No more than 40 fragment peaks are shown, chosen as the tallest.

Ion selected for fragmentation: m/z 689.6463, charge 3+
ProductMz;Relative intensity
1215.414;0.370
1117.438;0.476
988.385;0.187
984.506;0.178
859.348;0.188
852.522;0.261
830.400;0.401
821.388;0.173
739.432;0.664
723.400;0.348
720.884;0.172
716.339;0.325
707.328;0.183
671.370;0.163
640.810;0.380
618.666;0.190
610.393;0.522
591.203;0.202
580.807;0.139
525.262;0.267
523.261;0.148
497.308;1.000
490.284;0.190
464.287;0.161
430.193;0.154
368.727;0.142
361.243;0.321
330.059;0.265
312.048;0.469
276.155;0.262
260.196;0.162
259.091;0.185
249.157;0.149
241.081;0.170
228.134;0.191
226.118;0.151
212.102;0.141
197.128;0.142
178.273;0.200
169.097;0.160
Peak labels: nothing assigned
Peptide: none found

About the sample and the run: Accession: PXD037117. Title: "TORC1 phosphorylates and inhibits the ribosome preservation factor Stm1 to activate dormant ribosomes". Organisms in this study: Saccharomyces cerevisiae and Homo sapiens. The sample: extract: phosphopeptides (Fe(III)-IMAC enrichment). MS/MS acquired on Orbitrap Fusion Lumos.